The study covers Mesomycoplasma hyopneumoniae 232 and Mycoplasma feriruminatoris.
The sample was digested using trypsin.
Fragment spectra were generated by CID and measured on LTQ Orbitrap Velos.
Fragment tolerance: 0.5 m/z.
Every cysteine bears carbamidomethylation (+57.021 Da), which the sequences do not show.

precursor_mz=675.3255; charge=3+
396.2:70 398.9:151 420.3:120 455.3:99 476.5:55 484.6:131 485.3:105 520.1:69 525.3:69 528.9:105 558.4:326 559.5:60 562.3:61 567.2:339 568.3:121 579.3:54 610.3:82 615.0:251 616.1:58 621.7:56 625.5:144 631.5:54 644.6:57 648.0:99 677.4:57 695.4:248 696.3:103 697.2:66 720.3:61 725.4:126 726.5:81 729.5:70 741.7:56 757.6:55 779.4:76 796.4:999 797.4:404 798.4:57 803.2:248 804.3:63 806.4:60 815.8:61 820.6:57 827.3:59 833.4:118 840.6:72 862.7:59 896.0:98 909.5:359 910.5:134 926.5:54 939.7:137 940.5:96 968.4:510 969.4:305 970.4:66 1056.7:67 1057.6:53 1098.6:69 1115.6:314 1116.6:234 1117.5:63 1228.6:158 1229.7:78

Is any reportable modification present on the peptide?
No reportable modification.

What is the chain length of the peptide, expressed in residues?
It has 18 residues.

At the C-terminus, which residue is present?
K, that is, lysine.

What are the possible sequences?
* NPALEAENEFITQFDASK (high)

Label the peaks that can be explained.
396.2 -> b4, 398.9 -> y7²⁺, 420.3 -> y4, 455.3 -> y8²⁺, 484.6 -> b9²⁺, 525.3 -> b5, 528.9 -> y9²⁺, 558.4 -> b10²⁺, 567.2 -> y5, 568.3 -> y5+i, 579.3 -> b6-NH3, 615.0 -> b11²⁺, 677.4 -> y6-H2O, 695.4 -> y6, 696.3 -> y6+i, 725.4 -> b7, 729.5 -> b13²⁺, 779.4 -> y7-NH3, 796.4 -> y7, 797.4 -> y7+i, 803.2 -> b14²⁺, 896.0 -> b16²⁺, 909.5 -> y8, 910.5 -> y8+i, 939.7 -> b17²⁺, 968.4 -> b9, 969.4 -> b9+i, 1056.7 -> y9, 1057.6 -> y9+i, 1098.6 -> b10-NH3, 1115.6 -> b10, 1116.6 -> b10+i, 1228.6 -> b11, 1229.7 -> b11+i

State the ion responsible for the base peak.
The peak at m/z 796.4 is the ion y7, which here means the last 7 residues (TQFDASK), charge 1+.

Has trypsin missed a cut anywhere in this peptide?
None present.

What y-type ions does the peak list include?
y4, y5, y6, y7, y8 and y9.

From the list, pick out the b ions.
b4, b5, b7, b9, b10, b11, b13, b14, b16 and b17.